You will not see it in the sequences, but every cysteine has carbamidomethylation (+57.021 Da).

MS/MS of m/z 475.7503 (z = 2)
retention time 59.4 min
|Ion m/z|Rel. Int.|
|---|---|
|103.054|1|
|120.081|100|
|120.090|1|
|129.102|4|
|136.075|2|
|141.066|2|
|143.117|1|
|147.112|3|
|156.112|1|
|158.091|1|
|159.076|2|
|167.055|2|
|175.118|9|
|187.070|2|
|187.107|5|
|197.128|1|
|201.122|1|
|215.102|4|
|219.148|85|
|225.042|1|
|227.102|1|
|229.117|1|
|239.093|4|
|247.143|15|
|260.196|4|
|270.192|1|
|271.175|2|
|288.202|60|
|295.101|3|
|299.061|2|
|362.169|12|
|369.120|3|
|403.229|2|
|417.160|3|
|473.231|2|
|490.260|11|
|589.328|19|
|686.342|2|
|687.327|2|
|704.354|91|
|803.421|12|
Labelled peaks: 175.118 -> y1 +R; 288.202 -> y2 +I; 403.229 -> y3 +D; 490.260 -> y4 +S; 589.328 -> y5 +V; 704.354 -> y6 +D; 803.421 -> y7 +V; 247.143 -> b2 +FV; 362.169 -> b3 +D; 158.091 -> y1-NH3; 270.192 -> y2-H2O; 271.175 -> y2-NH3; 473.231 -> y4-NH3; 686.342 -> y6-H2O; 687.327 -> y6-NH3; 219.148 -> a2; 187.107 -> internal VS; 201.122 -> internal DI-CO; 215.102 -> internal VD; 229.117 -> internal DI; 417.160 -> internal DVSD; 120.081 -> F immonium
Sequences that fit:
1. FVDVSDIR, high
Chemical formula: C42H67N11O14; Monoisotopic mass: 949.4869 Da; Explained intensity: 91%; Cleavages seen: 7 of 7; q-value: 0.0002; From protein: Ran guanine nucleotide release factor (AXG93_2584s1440, A0A176VGS7); Position in protein: 46-53; Protein's organism: Marchantia polymorpha; Order not fixed by the main ion series: none

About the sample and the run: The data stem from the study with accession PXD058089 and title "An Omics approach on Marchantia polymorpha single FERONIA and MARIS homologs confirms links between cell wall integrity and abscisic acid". Material from Marchantia polymorpha was analysed. Experimental condition: run type: fraction series; material: thallus with rhizoids; pooled conditions: Tak-1, Tak-2, Mpfer-1, Mpmri-1; extract: strong cation exchange fractionation; fraction: SCX fraction 6. Digested with trypsin. Peptides were fragmented with HCD and the spectra were recorded on Q Exactive Plus.